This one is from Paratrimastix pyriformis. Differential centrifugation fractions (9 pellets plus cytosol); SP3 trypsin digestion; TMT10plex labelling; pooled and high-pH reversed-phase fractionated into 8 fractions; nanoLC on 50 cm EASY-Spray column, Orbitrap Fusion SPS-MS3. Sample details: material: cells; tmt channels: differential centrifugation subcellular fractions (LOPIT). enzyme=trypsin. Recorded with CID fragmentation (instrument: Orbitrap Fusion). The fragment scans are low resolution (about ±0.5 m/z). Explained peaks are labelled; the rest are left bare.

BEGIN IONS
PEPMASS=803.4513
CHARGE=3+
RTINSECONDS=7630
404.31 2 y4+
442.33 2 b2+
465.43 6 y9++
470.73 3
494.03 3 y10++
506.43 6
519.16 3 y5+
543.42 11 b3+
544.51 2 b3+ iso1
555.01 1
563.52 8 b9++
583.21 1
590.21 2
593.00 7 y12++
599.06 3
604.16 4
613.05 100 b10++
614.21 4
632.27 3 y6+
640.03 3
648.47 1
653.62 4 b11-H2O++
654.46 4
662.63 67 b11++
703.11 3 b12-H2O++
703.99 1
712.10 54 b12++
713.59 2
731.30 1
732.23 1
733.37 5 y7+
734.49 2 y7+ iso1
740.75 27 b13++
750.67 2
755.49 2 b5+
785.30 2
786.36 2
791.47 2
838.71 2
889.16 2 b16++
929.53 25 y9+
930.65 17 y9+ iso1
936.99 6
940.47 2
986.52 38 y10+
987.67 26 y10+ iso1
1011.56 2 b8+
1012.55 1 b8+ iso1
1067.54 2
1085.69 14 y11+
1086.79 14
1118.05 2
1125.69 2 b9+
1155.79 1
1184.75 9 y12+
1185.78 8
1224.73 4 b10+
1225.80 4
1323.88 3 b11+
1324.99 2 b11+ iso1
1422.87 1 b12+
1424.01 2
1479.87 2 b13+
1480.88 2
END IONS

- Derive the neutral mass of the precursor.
  Evaluating 3 × (m/z − 1.00728) gives 2407.332 Da.

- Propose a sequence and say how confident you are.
  (tmt)-VLTPDGQANVVVGPVTLDGATR, 0.99

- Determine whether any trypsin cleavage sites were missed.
  Zero.